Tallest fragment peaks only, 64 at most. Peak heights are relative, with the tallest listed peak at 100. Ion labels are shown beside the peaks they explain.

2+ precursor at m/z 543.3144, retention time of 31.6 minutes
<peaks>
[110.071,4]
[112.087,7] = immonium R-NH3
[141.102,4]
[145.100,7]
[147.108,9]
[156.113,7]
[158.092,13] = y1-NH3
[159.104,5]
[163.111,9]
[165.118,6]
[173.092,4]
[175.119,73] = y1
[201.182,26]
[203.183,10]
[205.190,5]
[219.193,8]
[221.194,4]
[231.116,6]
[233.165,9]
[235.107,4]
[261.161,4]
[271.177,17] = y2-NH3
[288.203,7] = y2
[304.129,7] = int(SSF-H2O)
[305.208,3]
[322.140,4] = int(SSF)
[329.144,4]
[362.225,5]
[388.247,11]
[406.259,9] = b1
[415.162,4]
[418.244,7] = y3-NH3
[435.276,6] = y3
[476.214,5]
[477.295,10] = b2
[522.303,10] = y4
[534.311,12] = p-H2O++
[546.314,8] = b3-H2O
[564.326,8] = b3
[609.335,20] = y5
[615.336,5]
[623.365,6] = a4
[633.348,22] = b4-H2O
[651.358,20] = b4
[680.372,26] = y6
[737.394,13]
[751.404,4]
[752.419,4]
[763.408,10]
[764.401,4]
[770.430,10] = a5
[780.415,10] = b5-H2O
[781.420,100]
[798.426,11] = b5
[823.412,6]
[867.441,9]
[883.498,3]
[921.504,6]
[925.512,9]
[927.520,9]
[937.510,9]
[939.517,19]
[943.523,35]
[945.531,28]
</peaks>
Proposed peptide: (itraq8)-TASSFIR
Certainty: 99%
Molecular formula: C41[13C]7H80N13[15N]O14; Neutral mass: 1084.614 Da; Residues the ladder does not order: none

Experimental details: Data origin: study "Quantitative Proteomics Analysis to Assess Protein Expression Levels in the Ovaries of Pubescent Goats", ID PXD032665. Species of origin: Capra hircus. Protein cleavage by trypsin. For these measurements the instrument was Q Exactive HF.